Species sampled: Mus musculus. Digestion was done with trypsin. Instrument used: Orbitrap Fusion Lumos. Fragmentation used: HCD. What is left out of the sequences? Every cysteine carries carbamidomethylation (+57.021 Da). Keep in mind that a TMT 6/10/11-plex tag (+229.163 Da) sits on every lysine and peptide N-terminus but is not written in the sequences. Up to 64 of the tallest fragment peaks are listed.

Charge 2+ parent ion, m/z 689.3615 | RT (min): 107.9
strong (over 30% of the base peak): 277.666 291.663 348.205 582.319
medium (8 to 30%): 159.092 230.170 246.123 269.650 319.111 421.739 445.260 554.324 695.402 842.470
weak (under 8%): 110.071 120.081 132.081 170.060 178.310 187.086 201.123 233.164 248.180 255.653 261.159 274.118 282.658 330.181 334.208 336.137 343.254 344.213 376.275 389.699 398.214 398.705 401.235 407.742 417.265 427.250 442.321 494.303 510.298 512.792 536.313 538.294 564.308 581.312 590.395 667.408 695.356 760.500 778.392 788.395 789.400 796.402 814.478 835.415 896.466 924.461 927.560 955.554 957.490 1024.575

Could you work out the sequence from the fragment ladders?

At charge 2+, a precursor m/z of 689.3615 gives a neutral mass of 1376.708 Da.

b ions: N-terminus first, starting mass one proton (1.007):
b1 344.213: +343.206 = N with the terminal +229.16
b2 445.260: +101.047 = T
b3 582.319: +137.059 = H
b4 695.402: +113.083 = L/I
b5 842.470: +147.068 = F
b6 955.554: +113.084 = L/I
The gap from the last b ion to the whole peptide (MH+, less water) is 404.15, which corresponds to residues left unassigned

Sequence with mass gaps: NTHLFL[404.15 Da]. L = Leu or Ile.

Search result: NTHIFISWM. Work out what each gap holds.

SWM weighs 404.152, for the gap of 404.15.
Peptide mass: 1376.711 Da (calculated).

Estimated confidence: high, 99%
Peak annotations:
110.071,imm(H)
120.081,imm(F)
159.092,imm(W)
201.123,internal IS
230.170,intact tag
233.164,internal IF-CO
246.123,internal SW-CO
261.159,internal IF
274.118,internal SW
336.137,y2
344.213,b1
348.205,b4(2+)
417.265,a2
421.739,b5(2+)
427.250,b2-H2O
445.260,b2
512.792,b7-H2O(2+)
554.324,a3
564.308,b3-H2O
582.319,b3
667.408,a4
695.402,b4
778.392,y6-H2O
796.402,y6
814.478,a5
842.470,b5
927.560,a6
955.554,b6
1024.575,b7-H2O